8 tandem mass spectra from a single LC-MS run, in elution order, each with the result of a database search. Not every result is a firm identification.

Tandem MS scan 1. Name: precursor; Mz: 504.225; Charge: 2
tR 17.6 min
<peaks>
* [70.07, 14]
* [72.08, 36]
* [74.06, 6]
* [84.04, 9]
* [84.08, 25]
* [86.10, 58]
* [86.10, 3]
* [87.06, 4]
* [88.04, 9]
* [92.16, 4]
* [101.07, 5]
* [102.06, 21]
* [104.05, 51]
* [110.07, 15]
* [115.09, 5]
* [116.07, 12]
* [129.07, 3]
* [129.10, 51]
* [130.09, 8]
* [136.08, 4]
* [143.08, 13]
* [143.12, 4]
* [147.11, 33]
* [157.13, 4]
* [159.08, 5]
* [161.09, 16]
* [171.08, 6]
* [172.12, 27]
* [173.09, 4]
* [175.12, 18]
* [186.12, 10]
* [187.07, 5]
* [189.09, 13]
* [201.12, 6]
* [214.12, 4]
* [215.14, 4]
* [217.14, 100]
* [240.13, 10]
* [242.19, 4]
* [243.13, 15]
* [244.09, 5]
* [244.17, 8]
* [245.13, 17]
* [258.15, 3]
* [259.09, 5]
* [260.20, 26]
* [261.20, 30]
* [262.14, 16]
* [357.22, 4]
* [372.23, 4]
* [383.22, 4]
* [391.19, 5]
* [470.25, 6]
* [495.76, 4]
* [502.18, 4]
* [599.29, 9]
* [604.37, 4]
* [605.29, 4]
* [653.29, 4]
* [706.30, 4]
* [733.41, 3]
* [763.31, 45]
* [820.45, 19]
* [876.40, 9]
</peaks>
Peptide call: MLGGEEEKD
Probability: 0.70
Measured neutral mass: 1006.435 Da
Explained peaks: imm E-H2O (84.04), imm K-NH3 (84.08), imm L/I (86.10), imm D (88.04), imm E (102.06), imm M (104.05), a2 (217.14), int. GGE (244.09), b2 (245.13), y2 (262.14), y3 (391.19), y6 (706.30), y7 (763.31), y8 (876.40)

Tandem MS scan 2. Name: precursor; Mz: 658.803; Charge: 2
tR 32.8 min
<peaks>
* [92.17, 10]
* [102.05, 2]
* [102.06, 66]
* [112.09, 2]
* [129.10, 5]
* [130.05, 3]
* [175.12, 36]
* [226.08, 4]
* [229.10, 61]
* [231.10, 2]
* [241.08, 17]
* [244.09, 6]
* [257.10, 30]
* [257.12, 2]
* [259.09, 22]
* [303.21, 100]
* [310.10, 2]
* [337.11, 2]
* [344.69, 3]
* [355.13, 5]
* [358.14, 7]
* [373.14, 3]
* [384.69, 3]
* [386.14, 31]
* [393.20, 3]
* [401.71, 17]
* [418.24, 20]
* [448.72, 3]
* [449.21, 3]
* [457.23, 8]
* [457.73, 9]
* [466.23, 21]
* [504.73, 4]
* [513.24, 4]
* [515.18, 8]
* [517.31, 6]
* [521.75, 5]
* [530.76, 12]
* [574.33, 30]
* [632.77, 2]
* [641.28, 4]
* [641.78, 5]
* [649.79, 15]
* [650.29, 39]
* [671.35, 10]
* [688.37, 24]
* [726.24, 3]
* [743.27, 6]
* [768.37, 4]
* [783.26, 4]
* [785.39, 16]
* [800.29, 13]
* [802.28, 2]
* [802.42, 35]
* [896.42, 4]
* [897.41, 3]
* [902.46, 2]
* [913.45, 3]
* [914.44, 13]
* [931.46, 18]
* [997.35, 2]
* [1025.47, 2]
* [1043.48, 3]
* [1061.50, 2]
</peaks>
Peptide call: C[Pyro-carbamidomethyl]LEENNGVDKR
Probability: 0.50
Runners-up: C[Pyro-carbamidomethyl]IEENNGVDKR 0.25
The sequence fits with Ile and with Leu.
Measured neutral mass: 1315.591 Da
Explained peaks, taking the likeliest candidate: imm E (102.06), imm R-NH3 (112.09), y1 (175.12), int. EN-H2O (226.08), a2 (229.10), int. EE-CO (231.10), int. EE-H2O (241.08), int. EN (244.09), b2 (257.10), int. EE (259.09), y2 (303.21), y6^2 (344.69), int. EEN-H2O (355.13), a3 (358.14), int. EEN (373.14), b3 (386.14), y7-NH3^2 (393.20), y7^2 (401.71), y3 (418.24), y8-H2O^2 (457.23), y8-NH3^2 (457.73), y8^2 (466.23), b4 (515.18), y4 (517.31), y9-H2O^2 (521.75), y9^2 (530.76), y5 (574.33), p-H2O^2 (649.79), p-NH3^2 (650.29), y6-NH3 (671.35), y6 (688.37), b6-NH3 (726.24), b6 (743.27), b7-NH3 (783.26), y7-NH3 (785.39), b7 (800.29), y7 (802.42), y8-H2O (913.45), y8-NH3 (914.44), y8 (931.46), b9-NH3 (997.35), y9-NH3 (1043.48)

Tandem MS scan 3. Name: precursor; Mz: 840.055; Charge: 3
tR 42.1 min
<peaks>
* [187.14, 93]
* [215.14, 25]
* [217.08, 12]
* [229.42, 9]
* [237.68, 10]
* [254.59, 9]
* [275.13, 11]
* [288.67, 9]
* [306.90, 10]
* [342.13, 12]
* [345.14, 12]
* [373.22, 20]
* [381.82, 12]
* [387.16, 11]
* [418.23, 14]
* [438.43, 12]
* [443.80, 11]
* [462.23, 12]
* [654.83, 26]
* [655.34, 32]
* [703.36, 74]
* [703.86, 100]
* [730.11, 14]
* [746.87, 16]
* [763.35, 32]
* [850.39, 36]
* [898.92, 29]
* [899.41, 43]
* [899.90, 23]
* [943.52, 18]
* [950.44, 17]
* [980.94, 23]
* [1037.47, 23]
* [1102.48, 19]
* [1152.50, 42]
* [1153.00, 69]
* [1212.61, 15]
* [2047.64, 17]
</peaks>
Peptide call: TLTENYAARPDGDYTSSVN[Deamidated]GGNSK
Probability: 0.85
Taxon: Mus musculus | Measured neutral mass: 2517.143 Da | Order not shown by the fragments: T1-L2, T3-E4, N5-Y6, A7-T15, S17-N19, G20-K24
Explained peaks: a2 (187.14), b2 (215.14), y5 (462.23), y8 (763.35), y9 (850.39), y18^2 (898.92), y18^2 13C (899.41), y20^2 (1037.47), y22^2 (1152.50), y22^2 13C (1153.00)

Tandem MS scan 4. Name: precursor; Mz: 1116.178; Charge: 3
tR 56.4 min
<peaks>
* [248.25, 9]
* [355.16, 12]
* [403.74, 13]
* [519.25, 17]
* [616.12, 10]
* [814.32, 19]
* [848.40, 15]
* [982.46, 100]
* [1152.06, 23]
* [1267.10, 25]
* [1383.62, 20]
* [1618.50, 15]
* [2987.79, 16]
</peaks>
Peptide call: GSEDPEQATEAPAVPGNPHGVSAGEDIVDSEQR as its M+1 isotope
Probability: 0.55
Measured neutral mass: 3345.512 Da (M+1 peak)
Explained peaks: int. PEQ (355.16), y4 (519.25), b8 (814.32), y16^2 (848.40), y19^2 (982.46)

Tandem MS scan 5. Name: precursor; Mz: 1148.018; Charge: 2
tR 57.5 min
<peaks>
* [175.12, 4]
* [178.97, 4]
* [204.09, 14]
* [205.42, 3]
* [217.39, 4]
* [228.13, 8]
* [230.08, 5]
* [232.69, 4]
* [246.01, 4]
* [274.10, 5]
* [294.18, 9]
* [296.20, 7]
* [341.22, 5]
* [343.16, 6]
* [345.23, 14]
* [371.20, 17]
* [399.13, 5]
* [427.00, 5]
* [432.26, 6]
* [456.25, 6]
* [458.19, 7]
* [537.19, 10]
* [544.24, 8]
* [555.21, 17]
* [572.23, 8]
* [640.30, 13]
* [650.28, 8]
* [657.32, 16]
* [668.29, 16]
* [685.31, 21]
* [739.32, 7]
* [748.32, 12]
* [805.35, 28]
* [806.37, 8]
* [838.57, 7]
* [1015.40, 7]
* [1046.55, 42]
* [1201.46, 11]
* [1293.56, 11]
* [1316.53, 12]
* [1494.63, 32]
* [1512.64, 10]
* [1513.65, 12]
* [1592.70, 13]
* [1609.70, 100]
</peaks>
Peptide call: TYSC[Carbamidomethyl]RHC[Carbamidomethyl]GETFLYSMARR
Probability: 0.35
Measured neutral mass: 2294.021 Da
Explained peaks: y1 (175.12), b5-H2O (650.28), y11-NH3^2 (657.32), b5 (668.29), b12-NH3^2 (748.32), b6 (805.35), b12-H2O (1494.63), b12 (1512.64), b12 13C (1513.65)

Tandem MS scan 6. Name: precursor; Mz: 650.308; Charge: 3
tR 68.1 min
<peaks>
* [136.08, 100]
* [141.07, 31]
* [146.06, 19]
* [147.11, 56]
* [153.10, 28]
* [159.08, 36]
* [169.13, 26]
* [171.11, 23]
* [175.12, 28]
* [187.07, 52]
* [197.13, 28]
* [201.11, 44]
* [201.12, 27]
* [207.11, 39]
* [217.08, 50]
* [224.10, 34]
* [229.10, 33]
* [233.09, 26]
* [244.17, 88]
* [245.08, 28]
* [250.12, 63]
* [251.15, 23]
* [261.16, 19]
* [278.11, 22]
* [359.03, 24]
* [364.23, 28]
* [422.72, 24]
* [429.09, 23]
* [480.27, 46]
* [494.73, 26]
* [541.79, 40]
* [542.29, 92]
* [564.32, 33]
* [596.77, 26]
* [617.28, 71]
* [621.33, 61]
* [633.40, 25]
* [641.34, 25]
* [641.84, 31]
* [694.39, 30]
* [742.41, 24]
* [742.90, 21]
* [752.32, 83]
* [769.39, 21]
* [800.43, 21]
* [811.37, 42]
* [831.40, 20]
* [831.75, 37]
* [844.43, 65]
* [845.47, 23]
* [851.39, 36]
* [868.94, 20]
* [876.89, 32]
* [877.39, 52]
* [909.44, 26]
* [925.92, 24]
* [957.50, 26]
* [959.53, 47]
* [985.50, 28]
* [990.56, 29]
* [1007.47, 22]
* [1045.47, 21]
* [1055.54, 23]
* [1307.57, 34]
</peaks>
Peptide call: VPMNTVDFGHVTEEW[Dioxidation]R
Probability: 0.85
Taxon: Mus musculus | Measured neutral mass: 1947.902 Da | Order not shown by the fragments: N4-V6, T12-W15
Explained peaks: a2 (169.13), y1 (175.12), b2 (197.13), y7^2 (494.73), y9^2 (596.77), y15^3 (617.28), y5 (752.32), y13^2 (811.37), y6 (851.39), y14^2 (876.89), y14^2 13C (877.39), y8 (1045.47), y10 (1307.57)

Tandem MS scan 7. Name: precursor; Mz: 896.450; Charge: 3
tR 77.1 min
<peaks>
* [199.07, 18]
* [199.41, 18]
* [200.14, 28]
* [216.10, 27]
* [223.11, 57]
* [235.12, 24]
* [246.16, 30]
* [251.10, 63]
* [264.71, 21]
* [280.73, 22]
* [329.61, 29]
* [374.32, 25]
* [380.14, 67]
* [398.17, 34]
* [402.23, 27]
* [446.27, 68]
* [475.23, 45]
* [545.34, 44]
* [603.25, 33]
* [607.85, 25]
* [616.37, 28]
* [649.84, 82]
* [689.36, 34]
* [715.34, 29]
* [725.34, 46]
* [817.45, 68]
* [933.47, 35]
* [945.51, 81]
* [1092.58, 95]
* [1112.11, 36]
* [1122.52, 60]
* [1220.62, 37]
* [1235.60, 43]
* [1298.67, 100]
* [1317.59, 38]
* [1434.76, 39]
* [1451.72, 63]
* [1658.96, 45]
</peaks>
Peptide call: EDRPVSFYQLGSSQFQSNAVSLAR as its M+1 isotope
Probability: 0.90
Taxon: Mus musculus | Measured neutral mass: 2686.328 Da (M+1 peak) | Order not shown by the fragments: E1-Q9, G11-S13, S17-N18, S21-L22, A23-R24
Explained peaks: y2 (246.16), int. SFY (398.17), y4 (446.27), y5 (545.34), y6 (616.37), b13-NH3^2 (725.34), y8 (817.45), y9 (945.51), y10 (1092.58), b9 (1122.52), y11 (1220.62), b10 (1235.60), y14 (1451.72)

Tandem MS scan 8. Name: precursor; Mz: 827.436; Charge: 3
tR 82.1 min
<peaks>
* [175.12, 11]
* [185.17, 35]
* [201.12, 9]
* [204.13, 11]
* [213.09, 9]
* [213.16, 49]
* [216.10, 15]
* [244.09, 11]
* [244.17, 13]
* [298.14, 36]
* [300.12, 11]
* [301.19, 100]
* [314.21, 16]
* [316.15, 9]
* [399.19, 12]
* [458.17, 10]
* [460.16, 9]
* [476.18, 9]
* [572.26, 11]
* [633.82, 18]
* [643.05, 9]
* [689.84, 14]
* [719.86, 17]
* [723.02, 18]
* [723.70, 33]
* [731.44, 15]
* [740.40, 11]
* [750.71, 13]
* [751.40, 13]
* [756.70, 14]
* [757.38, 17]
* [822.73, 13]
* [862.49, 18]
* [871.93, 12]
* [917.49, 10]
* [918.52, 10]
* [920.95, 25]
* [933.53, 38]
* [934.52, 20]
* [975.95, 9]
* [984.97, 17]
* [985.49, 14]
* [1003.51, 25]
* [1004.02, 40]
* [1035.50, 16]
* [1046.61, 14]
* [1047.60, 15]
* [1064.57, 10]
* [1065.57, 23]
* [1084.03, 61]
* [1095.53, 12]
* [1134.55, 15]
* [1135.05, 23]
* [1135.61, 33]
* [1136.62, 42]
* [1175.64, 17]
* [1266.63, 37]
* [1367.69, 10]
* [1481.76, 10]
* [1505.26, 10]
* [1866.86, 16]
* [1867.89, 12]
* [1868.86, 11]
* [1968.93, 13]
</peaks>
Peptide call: VLTPTQVMNRPSSISWDGLD[Dehydrated]PGK
Probability: 0.15
Runners-up: VLTPTQVMNRPSSISWD[Dehydrated]GLDPGK 0.10
Localization is not certain.
Measured neutral mass: 2479.286 Da
Explained peaks, taking the likeliest candidate: a2 (185.17), y2 (204.13), b2 (213.16), y3 (301.19), b3 (314.21), y20^3 (723.02), y21^3 (756.70), y17^2 (920.95), y18^2 (984.97), b18^2 (985.49), y19^2 (1035.50), y20^2 (1084.03), y21^2 (1134.55), y21^2 13C (1135.05), y18 (1968.93)

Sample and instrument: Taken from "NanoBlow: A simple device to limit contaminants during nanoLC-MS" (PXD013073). Organism: Mus musculus. The protein sample was treated with trypsin for digestion. Run on Q Exactive, fragmented with HCD.